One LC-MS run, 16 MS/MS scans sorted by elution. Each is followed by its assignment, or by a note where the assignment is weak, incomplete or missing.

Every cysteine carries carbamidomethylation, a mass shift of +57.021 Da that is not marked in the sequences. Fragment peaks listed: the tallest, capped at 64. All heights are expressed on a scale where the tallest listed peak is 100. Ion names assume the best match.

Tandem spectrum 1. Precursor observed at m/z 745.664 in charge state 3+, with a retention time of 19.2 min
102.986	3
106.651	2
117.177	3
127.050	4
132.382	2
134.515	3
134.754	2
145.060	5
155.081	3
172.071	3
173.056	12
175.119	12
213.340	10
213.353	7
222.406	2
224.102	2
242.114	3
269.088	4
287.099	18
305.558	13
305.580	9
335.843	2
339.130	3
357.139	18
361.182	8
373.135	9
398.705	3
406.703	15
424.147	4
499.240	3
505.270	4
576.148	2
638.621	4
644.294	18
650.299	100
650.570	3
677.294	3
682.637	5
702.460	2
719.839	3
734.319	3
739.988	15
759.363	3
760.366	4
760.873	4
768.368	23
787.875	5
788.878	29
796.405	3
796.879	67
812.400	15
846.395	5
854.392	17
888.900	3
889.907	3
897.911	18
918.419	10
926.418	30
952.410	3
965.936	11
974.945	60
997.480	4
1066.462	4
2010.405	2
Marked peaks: none
Best match: unassigned

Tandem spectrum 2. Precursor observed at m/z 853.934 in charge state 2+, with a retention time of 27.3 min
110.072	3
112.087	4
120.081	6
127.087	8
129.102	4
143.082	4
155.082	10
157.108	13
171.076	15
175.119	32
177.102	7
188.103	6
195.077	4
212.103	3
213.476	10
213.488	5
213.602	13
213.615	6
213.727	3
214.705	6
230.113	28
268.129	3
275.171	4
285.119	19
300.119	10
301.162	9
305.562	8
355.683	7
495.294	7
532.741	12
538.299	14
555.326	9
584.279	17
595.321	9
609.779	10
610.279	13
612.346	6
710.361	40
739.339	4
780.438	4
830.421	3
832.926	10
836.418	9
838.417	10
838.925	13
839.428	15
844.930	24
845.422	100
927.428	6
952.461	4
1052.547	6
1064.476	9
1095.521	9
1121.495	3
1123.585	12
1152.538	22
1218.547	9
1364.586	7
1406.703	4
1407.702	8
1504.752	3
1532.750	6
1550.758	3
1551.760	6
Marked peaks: imm R-NH3 at 112.09, internal PG-CO at 127.09, internal P[Oxidation]G-CO at 143.08, internal PG at 155.08, y1-H2O at 157.11, internal P[Oxidation]G at 171.08, y1 at 175.12, internal GPP[Oxidation] at 268.13, b3 at 301.16, y5-NH3 at 538.30, y5 at 555.33, b6 at 584.28, y6-NH3 at 595.32, y6 at 612.35, y8 at 780.44, precursor-H2O++ at 844.93, precursor-NH3++ at 845.42, b11 at 927.43, y12 at 1052.55, b13 at 1095.52, y13 at 1123.59, b14 at 1152.54, y16 at 1406.70, a18 at 1504.75, b18 at 1532.75, y18 at 1550.76
Best match: RGSPGEAGSAGPAGPP[Oxidation]GLR
Match confidence: outside chance

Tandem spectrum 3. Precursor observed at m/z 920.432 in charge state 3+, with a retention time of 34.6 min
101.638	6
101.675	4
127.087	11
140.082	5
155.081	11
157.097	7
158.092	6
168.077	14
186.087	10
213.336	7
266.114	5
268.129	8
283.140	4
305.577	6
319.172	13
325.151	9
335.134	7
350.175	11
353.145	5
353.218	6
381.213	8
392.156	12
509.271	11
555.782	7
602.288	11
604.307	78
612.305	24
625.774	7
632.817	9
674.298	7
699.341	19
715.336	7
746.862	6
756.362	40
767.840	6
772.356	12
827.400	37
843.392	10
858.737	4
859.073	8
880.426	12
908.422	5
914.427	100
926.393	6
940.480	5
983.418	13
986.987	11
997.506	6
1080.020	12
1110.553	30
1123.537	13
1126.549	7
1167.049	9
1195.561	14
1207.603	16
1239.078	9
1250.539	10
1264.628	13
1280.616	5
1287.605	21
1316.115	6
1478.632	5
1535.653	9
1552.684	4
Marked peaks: internal GP-CO at 127.09, internal GP at 155.08, a2 at 158.09, b2-H2O at 168.08, b2 at 186.09, b3-NH3 at 266.11, internal GPP[Oxidation] at 268.13, b3 at 283.14, y3 at 319.17, internal GPP[Oxidation]G at 325.15, y7++ at 350.18, b4-NH3 at 353.15, internal PP[Oxidation]GL at 381.21, internal PP[Oxidation]GLAG at 509.27, y12++ at 555.78, y6 at 602.29, y13++ at 604.31, b14-NH3++ at 625.77, y14++ at 632.82, b15-NH3++ at 674.30, y7 at 699.34, y16++ at 746.86, y8 at 756.36, b17-H2O++ at 767.84, y9 at 827.40, y28+++ at 858.74, y28+++ isotope at 859.07, y19++ at 880.43, precursor-H2O+++ at 914.43, b10-NH3 at 926.39, y10 at 940.48, b11-NH3 at 983.42, y21++ at 986.99, y11 at 997.51, y23++ at 1080.02, y12 at 1110.55, y24++ at 1123.54, y25++ at 1167.05, y26++ at 1195.56, y13 at 1207.60, y27++ at 1239.08, b14-NH3 at 1250.54, y14 at 1264.63, y28++ at 1287.61, y29++ at 1316.12, b16-NH3 at 1478.63, b17-NH3 at 1535.65, b17 at 1552.68
Best match: QGPSGSSGERGPP[Oxidation]GPMGPP[Oxidation]GLAGPPGESGR
Match confidence: favoured

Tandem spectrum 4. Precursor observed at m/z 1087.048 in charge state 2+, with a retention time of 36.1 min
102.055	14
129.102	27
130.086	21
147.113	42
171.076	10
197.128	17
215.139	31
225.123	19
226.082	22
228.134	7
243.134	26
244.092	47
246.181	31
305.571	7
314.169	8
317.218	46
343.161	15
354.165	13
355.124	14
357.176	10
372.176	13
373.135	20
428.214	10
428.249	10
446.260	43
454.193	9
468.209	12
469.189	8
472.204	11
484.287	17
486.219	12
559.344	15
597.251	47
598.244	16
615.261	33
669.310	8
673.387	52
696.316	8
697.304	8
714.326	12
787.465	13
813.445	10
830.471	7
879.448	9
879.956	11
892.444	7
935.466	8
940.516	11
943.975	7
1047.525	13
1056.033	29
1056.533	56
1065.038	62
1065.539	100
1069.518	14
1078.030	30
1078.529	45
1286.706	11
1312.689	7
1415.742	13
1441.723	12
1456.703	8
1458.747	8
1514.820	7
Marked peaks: a1 at 102.06, y1-H2O at 129.10, y1-NH3 at 130.09, y1 at 147.11, a2 at 215.14, b2-H2O at 225.12, internal EN-H2O at 226.08, b2 at 243.13, internal EN at 244.09, y2 at 246.18, internal IEA at 314.17, y3 at 317.22, internal NEV at 343.16, b3-H2O at 354.17, internal ENE-H2O at 355.12, internal LEN at 357.18, b3 at 372.18, internal ENE at 373.14, y4-H2O at 428.25, y4 at 446.26, b4-H2O at 468.21, b4-NH3 at 469.19, internal ENEV at 472.20, b4 at 486.22, y5 at 559.34, b5-H2O at 597.25, b5 at 615.26, b6-H2O at 696.32, b6-NH3 at 697.30, b6 at 714.33, y7-NH3 at 813.45, y7 at 830.47, y15-NH3++ at 892.44, precursor-NH3++ at 1078.03, precursor-NH3++ isotope at 1078.53, y11-NH3 at 1312.69, y12-NH3 at 1441.72, y12 at 1458.75
Best match: ELENEVENEQKRN[Deamidated]IEAVK with an M+1 precursor
Match confidence: probable

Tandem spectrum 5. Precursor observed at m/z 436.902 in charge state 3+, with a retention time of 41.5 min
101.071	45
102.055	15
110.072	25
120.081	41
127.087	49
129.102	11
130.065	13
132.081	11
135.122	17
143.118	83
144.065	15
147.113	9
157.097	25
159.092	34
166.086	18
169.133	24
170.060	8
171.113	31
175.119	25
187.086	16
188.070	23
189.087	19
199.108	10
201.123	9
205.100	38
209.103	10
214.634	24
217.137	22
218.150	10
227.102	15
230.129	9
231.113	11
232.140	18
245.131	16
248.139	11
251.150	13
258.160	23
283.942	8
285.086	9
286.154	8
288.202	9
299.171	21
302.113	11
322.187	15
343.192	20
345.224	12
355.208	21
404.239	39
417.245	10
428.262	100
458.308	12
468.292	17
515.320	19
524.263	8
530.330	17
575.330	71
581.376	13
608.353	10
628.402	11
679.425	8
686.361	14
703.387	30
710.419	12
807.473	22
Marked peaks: imm E at 102.06, imm H at 110.07, y1-H2O at 129.10, y1 at 147.11, imm W at 159.09, y2-NH3 at 201.12, y2 at 218.15, a2 at 258.16, b2 at 286.15, y3 at 355.21, y7++ at 404.24, y4 at 468.29, y5 at 581.38, y6 at 710.42, y7 at 807.47
Best match: VWDTPEILHAK
Match confidence: secure

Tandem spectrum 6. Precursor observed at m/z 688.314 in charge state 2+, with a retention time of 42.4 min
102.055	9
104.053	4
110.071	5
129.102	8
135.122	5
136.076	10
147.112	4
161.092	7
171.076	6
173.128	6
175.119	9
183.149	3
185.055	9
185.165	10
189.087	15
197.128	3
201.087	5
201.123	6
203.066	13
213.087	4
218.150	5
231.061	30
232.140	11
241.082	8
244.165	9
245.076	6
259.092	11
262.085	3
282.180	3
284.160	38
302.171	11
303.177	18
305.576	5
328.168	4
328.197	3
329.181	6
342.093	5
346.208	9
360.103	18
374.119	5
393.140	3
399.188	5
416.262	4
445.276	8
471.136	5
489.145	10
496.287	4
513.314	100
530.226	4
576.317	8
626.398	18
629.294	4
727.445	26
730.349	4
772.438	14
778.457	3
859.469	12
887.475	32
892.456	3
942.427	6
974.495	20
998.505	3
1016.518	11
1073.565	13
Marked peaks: imm E at 102.06, y1 at 175.12, a2 at 203.07, b2 at 231.06, y2 at 232.14, internal EE-H2O at 241.08, internal DE at 245.08, internal EE at 259.09, internal CT at 262.09, internal PIA at 282.18, y3 at 303.18, b3-H2O at 342.09, b3 at 360.10, internal DEE at 374.12, y4 at 416.26, b4-H2O at 471.14, b4 at 489.15, y5-NH3 at 496.29, y5 at 513.31, y6 at 626.40, y7 at 727.45, y8 at 887.48, y9-H2O at 998.51, y9 at 1016.52
Best match: DDEECTLPIAGR
Match confidence: secure

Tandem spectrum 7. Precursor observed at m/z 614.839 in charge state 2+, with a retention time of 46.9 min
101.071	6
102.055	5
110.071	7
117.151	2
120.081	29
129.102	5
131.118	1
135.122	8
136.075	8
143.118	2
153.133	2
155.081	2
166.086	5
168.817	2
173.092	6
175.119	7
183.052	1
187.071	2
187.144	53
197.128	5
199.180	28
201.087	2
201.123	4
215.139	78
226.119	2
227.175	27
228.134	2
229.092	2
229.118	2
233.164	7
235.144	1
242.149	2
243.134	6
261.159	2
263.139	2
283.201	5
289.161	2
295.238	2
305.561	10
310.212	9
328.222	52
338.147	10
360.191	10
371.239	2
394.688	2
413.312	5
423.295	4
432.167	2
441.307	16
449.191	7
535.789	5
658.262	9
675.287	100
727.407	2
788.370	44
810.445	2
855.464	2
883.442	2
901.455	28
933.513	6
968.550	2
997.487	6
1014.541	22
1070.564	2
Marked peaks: imm E at 102.06, y1 at 175.12, a2 at 187.14, b2-H2O at 197.13, internal LL-CO at 199.18, b2 at 215.14, internal LL at 227.18, y2 at 289.16, b3-H2O at 310.21, b3 at 328.22, y5++ at 338.15, y6++ at 394.69, a4 at 413.31, b4-H2O at 423.30, y3-NH3 at 432.17, b4 at 441.31, y3 at 449.19, y5-NH3 at 658.26, y5 at 675.29, y6 at 788.37, y7-H2O at 883.44, y7 at 901.46, y8 at 1014.54
Best match: TLLIIPECNR
Match confidence: secure

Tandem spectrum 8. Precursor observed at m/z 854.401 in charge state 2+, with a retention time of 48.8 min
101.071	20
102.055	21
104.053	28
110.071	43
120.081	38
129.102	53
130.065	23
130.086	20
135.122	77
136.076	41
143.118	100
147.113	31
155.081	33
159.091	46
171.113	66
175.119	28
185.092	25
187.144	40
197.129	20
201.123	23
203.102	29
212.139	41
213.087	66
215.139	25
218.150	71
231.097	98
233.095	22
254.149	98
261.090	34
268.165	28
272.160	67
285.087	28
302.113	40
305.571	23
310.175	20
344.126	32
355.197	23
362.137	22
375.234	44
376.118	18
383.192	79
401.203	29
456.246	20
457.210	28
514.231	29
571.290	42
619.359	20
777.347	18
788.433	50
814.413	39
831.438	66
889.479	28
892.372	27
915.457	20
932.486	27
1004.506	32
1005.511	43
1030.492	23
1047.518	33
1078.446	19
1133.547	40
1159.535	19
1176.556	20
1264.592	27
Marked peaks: imm E at 102.06, imm M at 104.05, y1-H2O at 129.10, y1-NH3 at 130.09, a2 at 143.12, y1 at 147.11, b2 at 171.11, internal PD-CO at 185.09, internal LT-CO at 187.14, internal LT-H2O at 197.13, y2-NH3 at 201.12, internal TE-CO at 203.10, internal PD at 213.09, internal LT at 215.14, y2 at 218.15, internal TE at 231.10, internal EM-CO at 233.10, b3-H2O at 254.15, internal EM at 261.09, b3 at 272.16, internal PDM at 344.13, internal TEM at 362.14, y3 at 375.23, internal MED at 376.12, b4-H2O at 383.19, b4 at 401.20, internal PDML at 457.21, b5-H2O at 514.23, y5 at 619.36, y7-NH3 at 814.41, y7 at 831.44, y8-NH3 at 915.46, y8 at 932.49, y9-NH3 at 1030.49, y9 at 1047.52, y10-NH3 at 1159.54, y10 at 1176.56
Best match: GLTEMEDTPDMLR[Deamidated]AK
Match confidence: probable

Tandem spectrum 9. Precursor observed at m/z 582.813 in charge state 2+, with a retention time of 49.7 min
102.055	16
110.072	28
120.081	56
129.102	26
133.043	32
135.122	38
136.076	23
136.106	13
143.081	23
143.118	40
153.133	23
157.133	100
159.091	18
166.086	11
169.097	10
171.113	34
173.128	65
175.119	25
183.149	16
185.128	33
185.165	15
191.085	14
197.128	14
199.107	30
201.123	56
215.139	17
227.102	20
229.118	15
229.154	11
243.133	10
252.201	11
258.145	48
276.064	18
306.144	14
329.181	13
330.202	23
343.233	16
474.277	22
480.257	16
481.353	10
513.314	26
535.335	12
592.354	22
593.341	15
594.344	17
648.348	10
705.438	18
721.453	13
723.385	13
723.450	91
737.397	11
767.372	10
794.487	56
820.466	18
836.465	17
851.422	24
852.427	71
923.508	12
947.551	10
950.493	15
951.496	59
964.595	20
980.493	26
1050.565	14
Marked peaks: imm C(cam) at 133.04, y1-H2O at 135.12, y1-NH3 at 136.11, y1 at 153.13, a2 at 157.13, imm W at 159.09, b2 at 185.13, y2 at 252.20, y4 at 535.34, y5 at 592.35, y6 at 705.44, y7 at 820.47, y8 at 980.49
Best match: ALCDLGPWVK[Label:13C(6)]
Match confidence: secure

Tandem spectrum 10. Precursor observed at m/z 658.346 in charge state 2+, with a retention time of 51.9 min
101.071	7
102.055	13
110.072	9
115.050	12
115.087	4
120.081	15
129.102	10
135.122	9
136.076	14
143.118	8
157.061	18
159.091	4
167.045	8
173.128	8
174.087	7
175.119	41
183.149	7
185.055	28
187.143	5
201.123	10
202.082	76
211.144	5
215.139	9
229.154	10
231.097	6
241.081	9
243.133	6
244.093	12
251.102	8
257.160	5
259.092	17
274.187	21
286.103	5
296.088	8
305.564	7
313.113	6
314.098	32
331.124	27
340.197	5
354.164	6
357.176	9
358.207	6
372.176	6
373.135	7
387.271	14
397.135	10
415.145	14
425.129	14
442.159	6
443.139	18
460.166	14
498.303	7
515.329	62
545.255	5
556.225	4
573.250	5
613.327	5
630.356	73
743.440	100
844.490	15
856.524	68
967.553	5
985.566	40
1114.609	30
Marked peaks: imm Q at 101.07, imm E at 102.06, a2 at 174.09, y1 at 175.12, b2-NH3 at 185.06, b2 at 202.08, internal EL-CO at 215.14, internal EE-CO at 231.10, internal EE-H2O at 241.08, internal EL at 243.13, internal NE at 244.09, y2-NH3 at 257.16, internal EE at 259.09, y2 at 274.19, b3-H2O at 313.11, b3-NH3 at 314.10, b3 at 331.12, internal EEL-H2O at 354.16, internal LDQ at 357.18, internal EEL at 372.18, internal NEE at 373.14, y3 at 387.27, b4-H2O at 442.16, b4-NH3 at 443.14, b4 at 460.17, y4-NH3 at 498.30, y4 at 515.33, a5 at 545.26, b5-NH3 at 556.23, b5 at 573.25, y5-NH3 at 613.33, y5 at 630.36, y6 at 743.44, y7 at 856.52, y8-H2O at 967.55, y8 at 985.57, y9 at 1114.61
Best match: SNEELLDQLVR
Match confidence: secure

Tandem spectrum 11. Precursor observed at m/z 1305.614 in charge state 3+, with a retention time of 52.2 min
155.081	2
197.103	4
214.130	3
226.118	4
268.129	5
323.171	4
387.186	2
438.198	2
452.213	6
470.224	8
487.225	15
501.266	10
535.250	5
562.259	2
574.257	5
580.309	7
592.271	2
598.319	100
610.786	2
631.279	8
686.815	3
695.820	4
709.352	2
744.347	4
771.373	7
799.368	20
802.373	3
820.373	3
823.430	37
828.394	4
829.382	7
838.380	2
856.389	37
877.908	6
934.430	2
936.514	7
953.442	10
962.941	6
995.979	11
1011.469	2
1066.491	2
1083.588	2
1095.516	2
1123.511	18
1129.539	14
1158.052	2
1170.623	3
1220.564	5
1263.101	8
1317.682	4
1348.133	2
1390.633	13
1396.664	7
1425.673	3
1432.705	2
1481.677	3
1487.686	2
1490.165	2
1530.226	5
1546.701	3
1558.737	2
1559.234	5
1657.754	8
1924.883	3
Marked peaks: internal GP at 155.08, b2-NH3 at 197.10, b2 at 214.13, internal PQ at 226.12, internal GPP[Oxidation] at 268.13, internal PQP at 323.17, y3-NH3 at 387.19, internal P[Oxidation]GPP[Oxidation]G at 438.20, internal PPQE at 452.21, b5 at 487.23, y4 at 501.27, internal PP[Oxidation]GPP[Oxidation]G at 535.25, b13++ at 562.26, b6 at 574.26, y5-H2O at 580.31, y5 at 598.32, b14++ at 610.79, b7 at 631.28, b16-H2O++ at 686.82, b16++ at 695.82, y6-NH3 at 709.35, b17++ at 744.35, a9 at 771.37, b9 at 799.37, b19-H2O++ at 820.37, y7 at 823.43, a10 at 828.39, b19++ at 829.38, b10-H2O at 838.38, b10 at 856.39, b20++ at 877.91, b21++ at 934.43, y8 at 936.51, b11 at 953.44, b22++ at 962.94, y18++ at 995.98, b23++ at 1011.47, b12 at 1066.49, y9 at 1083.59, a13 at 1095.52, b13 at 1123.51, y21++ at 1129.54, y22++ at 1158.05, y10 at 1170.62, b14 at 1220.56, y24++ at 1263.10, y11 at 1317.68, y26++ at 1348.13, b16 at 1390.63, y27++ at 1396.66, y12 at 1432.71, b17 at 1487.69, b32++ at 1490.17, y30++ at 1530.23, b33++ at 1546.70, y31++ at 1558.74, y31++ isotope at 1559.23, b19 at 1657.75, b22 at 1924.88
Best match: GRTGDSGPAGPP[Oxidation]GPP[Oxidation]GPP[Oxidation]GPP[Oxidation]GPPSGGYDFSFLPQPPQEK
Match confidence: favoured

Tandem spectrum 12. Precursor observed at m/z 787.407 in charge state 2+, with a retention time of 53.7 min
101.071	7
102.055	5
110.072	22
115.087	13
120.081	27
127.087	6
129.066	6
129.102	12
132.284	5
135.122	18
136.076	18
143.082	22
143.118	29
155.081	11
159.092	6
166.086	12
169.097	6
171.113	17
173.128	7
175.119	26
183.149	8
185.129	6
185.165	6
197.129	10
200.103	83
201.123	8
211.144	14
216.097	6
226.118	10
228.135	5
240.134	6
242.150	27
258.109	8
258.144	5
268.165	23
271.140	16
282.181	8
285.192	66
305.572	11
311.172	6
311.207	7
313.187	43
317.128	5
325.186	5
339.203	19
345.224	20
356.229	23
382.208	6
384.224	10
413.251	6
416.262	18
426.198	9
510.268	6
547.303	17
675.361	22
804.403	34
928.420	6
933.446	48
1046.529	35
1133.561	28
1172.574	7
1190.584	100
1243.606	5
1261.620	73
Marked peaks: imm Q at 101.07, imm E at 102.06, a2 at 115.09, internal AG at 129.07, b2 at 143.08, internal GL-CO at 143.12, internal GL at 171.11, internal SL-CO at 173.13, y1 at 175.12, internal LA at 185.13, b3 at 200.10, internal SL at 201.12, internal AGS at 216.10, internal GSL-H2O at 240.13, internal AGL at 242.15, internal EQ at 258.11, internal GSL at 258.14, a4 at 285.19, b4 at 313.19, y3 at 345.22, a5 at 356.23, b5 at 384.22, y4 at 416.26, b7-H2O at 510.27, y5 at 547.30, y6 at 675.36, y7 at 804.40, y8 at 933.45, y9 at 1046.53, y10 at 1133.56, y11-H2O at 1172.57, y11 at 1190.58, y12-H2O at 1243.61, y12 at 1261.62
Best match: AAGLAGSLEEQMAGLR
Match confidence: secure

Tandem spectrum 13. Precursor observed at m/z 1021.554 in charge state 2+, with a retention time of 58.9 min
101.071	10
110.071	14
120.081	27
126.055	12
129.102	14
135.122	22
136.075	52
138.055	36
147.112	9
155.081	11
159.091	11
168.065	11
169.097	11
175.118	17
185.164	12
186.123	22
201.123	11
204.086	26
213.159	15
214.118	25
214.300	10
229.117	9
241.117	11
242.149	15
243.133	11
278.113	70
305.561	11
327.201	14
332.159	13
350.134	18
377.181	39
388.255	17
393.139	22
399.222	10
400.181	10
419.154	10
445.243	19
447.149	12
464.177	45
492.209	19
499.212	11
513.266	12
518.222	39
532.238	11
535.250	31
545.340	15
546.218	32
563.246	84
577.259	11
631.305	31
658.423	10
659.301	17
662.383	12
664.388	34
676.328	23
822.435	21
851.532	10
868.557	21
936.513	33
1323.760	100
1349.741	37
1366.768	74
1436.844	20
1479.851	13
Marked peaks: imm Q at 101.07, y1-H2O at 129.10, imm Y at 136.08, y1 at 147.11, internal NVL at 327.20, b3 at 350.13, internal YNV at 377.18, y3 at 388.26, internal DYN at 393.14, b4-NH3 at 447.15, b4 at 464.18, internal DYNV at 492.21, internal PASEN at 499.21, a5 at 535.25, y4 at 545.34, b5-NH3 at 546.22, b5 at 563.25, y5 at 658.42, b6-NH3 at 659.30, b6 at 676.33, y7-NH3 at 851.53, y7 at 868.56, y12-NH3 at 1349.74, y12 at 1366.77, y13 at 1479.85
Best match: ADYNVLPASENPLLR[Deamidated]QLK
Match confidence: probable

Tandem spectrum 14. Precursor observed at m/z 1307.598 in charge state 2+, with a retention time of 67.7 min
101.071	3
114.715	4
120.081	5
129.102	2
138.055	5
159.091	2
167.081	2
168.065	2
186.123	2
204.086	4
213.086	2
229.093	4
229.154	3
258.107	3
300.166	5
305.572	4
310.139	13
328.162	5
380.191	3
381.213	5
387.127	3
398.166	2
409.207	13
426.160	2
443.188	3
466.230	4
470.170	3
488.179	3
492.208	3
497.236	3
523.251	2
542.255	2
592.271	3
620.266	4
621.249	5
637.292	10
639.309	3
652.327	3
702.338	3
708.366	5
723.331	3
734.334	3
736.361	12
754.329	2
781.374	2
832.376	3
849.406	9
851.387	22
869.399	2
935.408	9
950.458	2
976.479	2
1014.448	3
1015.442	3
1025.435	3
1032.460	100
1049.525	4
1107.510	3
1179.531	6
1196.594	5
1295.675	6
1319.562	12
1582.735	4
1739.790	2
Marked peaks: imm Q at 101.07, imm F at 120.08, imm W at 159.09, internal GGN at 229.09, internal PPD at 310.14, internal VGGN at 328.16, internal PPDV at 409.21, internal PPDVG at 466.23, b4 at 492.21, internal PPDVGG at 523.25, b5 at 621.25, y7 at 723.33, b6 at 734.33, y9 at 935.41, b8 at 976.48, y10-H2O at 1014.45, y10-NH3 at 1015.44, y10 at 1032.46, b9 at 1107.51, y11 at 1179.53, b13 at 1582.74
Best match: FSQEEIKNMWAAFPPDVGGNVDY
Match confidence: probable

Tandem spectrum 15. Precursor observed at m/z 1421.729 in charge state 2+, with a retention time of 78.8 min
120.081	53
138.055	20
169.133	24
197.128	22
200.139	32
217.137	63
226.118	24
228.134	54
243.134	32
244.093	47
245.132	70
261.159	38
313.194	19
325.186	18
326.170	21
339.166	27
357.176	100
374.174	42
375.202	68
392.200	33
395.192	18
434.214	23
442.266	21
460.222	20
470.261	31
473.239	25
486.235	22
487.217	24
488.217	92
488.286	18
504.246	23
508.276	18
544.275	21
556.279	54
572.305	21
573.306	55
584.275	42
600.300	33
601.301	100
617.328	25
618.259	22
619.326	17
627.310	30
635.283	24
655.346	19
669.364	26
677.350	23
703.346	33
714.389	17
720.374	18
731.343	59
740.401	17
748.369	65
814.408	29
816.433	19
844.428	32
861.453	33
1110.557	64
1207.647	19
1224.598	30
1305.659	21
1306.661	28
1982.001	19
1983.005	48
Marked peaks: imm F at 120.08, a2 at 217.14, b2 at 245.13, internal INP at 325.19, internal PDL at 326.17, internal LEN-H2O at 339.17, internal LEN at 357.18, b3 at 374.17, internal NIF at 375.20, internal PQAH at 434.21, a4 at 460.22, internal LENI at 470.26, internal PVFE at 473.24, b4 at 488.22, internal NIFL at 488.29, internal ENIF at 504.25, internal PVFEA at 544.28, a5 at 573.31, b5-NH3 at 584.28, b5 at 601.30, y6 at 677.35, a6 at 720.37, b6-NH3 at 731.34, b6 at 748.37, y7 at 814.41, b7-NH3 at 844.43, b7 at 861.45, y10 at 1110.56, y11 at 1224.60, y18 at 1982.00
Best match: MLENIFLPVFEATINPQAHPDLSVF
Match confidence: probable

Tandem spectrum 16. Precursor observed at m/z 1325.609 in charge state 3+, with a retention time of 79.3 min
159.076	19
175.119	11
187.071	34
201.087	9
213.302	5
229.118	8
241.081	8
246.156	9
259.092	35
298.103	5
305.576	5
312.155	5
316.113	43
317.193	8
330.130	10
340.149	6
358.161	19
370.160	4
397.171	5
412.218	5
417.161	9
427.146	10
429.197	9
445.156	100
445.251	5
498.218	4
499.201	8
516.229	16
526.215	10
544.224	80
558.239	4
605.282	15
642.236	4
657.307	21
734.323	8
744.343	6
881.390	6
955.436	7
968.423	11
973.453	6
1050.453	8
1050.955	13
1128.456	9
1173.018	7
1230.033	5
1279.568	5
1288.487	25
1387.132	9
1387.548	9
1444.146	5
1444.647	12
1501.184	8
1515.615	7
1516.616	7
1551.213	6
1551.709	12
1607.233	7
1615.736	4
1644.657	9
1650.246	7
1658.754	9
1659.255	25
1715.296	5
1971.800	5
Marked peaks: a2 at 159.08, y1 at 175.12, b2 at 187.07, internal AE at 201.09, internal EV at 229.12, internal EE-H2O at 241.08, y2 at 246.16, internal EE at 259.09, b3-H2O at 298.10, b3 at 316.11, y3 at 317.19, internal AEE at 330.13, internal EEV-H2O at 340.15, internal EEV at 358.16, a4 at 417.16, b4-H2O at 427.15, internal AEEV at 429.20, b4 at 445.16, y4 at 445.25, a5 at 516.23, b5-H2O at 526.22, b5 at 544.22, y5 at 605.28, b6 at 657.31, y6 at 734.32, b7 at 744.34, y7 at 881.39, b9-H2O at 955.44, y8 at 968.42, b9 at 973.45, y17++ at 1050.45, y17++ isotope at 1050.96, y9 at 1128.46, y20++ at 1230.03, y21++ at 1279.57, y10 at 1288.49, y11 at 1387.55, y24++ at 1444.15, y24++ isotope at 1444.65, y12 at 1515.62, y12 isotope at 1516.62, y26++ at 1551.21, y26++ isotope at 1551.71, y13 at 1644.66, y28-NH3++ at 1650.25, y28++ at 1658.75, y28++ isotope at 1659.26, y29++ at 1715.30, y16 at 1971.80
Best match: DAEEVISQTIDTIVDMIKNNVEQVCCSFECQAAR with an M+2 precursor
Match confidence: secure

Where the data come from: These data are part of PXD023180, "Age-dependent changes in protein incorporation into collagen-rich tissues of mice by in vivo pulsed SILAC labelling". Source organism: Mus musculus. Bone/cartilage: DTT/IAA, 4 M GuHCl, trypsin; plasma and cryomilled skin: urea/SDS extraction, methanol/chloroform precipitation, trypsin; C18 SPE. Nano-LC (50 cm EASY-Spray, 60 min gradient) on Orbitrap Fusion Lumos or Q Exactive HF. Sample details: treatment: pulsed SILAC heavy lysine diet. Cleavage enzyme: trypsin. Precursor fragmentation: HCD.